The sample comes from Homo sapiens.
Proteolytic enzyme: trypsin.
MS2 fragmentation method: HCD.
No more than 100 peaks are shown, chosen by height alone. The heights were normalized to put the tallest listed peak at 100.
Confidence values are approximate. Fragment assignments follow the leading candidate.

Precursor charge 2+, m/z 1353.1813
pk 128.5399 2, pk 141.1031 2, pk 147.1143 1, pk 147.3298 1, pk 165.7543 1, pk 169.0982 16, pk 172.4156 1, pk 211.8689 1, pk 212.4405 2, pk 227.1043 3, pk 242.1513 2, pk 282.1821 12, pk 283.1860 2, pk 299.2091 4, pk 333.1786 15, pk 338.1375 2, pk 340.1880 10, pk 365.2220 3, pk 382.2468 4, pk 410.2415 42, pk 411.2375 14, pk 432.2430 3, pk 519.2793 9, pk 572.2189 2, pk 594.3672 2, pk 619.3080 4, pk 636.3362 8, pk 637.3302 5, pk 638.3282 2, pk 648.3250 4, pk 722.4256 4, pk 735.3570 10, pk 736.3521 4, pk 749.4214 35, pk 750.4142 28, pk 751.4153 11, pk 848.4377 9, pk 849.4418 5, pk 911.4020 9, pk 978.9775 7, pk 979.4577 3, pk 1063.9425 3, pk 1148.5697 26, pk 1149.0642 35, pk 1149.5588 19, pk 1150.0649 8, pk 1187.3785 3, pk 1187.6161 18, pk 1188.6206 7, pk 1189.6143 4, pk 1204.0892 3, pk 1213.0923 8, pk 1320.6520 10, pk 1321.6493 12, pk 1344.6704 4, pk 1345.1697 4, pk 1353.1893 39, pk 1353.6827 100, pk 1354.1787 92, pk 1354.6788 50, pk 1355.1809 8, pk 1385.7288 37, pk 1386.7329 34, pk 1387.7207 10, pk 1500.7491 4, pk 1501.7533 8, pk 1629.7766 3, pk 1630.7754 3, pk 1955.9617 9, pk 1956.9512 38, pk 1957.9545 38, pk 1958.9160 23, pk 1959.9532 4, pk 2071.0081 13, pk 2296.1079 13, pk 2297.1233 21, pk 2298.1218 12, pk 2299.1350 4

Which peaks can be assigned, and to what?
141.1031  a2
147.1143  y1
169.0982  b2
227.1043  int(PE)
242.1513  int(LQ)
282.1821  b3
283.1860  b3 iso1
333.1786  y3
340.1880  int(PEL)
382.2468  a4
410.2415  b4
432.2430  y4
519.2793  y5
572.2189  int(PTQ(deam)ED)
619.3080  b6-NH3
636.3362  b6
648.3250  y6
735.3570  y7
749.4214  b7
848.4377  y8
849.4418  y8 iso1
978.9775  y18^2
1148.5697  y21^2
1149.0642  y21^2 iso1
1149.5588  y21^2 iso2
1150.0649  y21^2 iso3
1187.6161  y11
1188.6206  y11 iso1
1189.6143  y11 iso2
1204.0892  y22-NH3^2
1320.6520  b12
1321.6493  b12 iso1
1344.6704  precursor-NH3^2
1345.1697  precursor-NH3^2 iso1
1385.7288  y13
1386.7329  y13 iso1
1500.7491  y14
1629.7766  y15
1630.7754  y15 iso1
1956.9512  y18
1957.9545  y18 iso1
2296.1079  y21
2297.1233  y21 iso1
2298.1218  y21 iso2
2299.1350  y21 iso3

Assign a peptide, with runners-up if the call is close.
PALQPELPTQ(deam)EDPTPEILSESVGEK
Posterior probability: 0.99
Other contenders: none close